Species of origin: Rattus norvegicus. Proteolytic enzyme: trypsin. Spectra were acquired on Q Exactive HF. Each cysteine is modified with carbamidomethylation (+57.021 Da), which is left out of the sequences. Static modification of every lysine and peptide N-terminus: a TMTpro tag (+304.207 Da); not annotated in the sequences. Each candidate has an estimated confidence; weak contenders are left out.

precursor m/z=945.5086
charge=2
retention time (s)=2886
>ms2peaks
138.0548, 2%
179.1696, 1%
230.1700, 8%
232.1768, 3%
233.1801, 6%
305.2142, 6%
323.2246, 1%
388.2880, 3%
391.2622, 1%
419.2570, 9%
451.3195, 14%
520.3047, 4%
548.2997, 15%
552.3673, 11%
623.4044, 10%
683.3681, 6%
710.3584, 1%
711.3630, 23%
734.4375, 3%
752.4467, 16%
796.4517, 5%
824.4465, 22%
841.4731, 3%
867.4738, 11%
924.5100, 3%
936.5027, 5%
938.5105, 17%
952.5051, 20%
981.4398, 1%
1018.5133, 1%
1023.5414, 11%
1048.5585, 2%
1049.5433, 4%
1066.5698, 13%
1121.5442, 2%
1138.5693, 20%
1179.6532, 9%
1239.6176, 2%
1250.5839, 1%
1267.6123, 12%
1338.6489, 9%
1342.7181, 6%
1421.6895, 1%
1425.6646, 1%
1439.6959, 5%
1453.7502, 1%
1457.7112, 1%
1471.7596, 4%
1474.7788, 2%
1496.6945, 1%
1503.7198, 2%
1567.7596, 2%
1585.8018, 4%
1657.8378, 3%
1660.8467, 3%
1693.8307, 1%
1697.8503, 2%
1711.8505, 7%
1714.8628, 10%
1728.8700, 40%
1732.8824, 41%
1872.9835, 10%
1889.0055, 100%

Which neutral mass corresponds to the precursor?
Mass (neutral) 1889.003 Da, computed as (m/z − 1.00728) × 2.

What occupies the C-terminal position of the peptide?
That is lysine (K).

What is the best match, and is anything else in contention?
NEYLQADEATK
Confidence: 99%

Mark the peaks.
451.3195: y1; 552.3673: y2; 623.4044: y3; 752.4467: y4; 867.4738: y5; 938.5105: y6; 1066.5698: y7; 1179.6532: y8; 1342.7181: y9; 1471.7596: y10; 419.2570: b1; 548.2997: b2; 711.3630: b3; 824.4465: b4; 952.5051: b5; 1023.5414: b6; 1138.5693: b7; 1267.6123: b8; 1338.6489: b9; 1439.6959: b10; 734.4375: y4-H2O; 1048.5585: y7-H2O; 1049.5433: y7-NH3; 1453.7502: y10-H2O; 1121.5442: b7-NH3; 1250.5839: b8-NH3; 1421.6895: b10-H2O; 391.2622: a1; 520.3047: a2; 683.3681: a3; 796.4517: a4; 924.5100: a5; 1239.6176: a8; 936.5027: precursor-H2O++; 305.2142: tag ion

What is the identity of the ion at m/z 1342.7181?
Identity of m/z 1342.7181: y9 - the last 9 residues (YLQADEATK), charge 1+.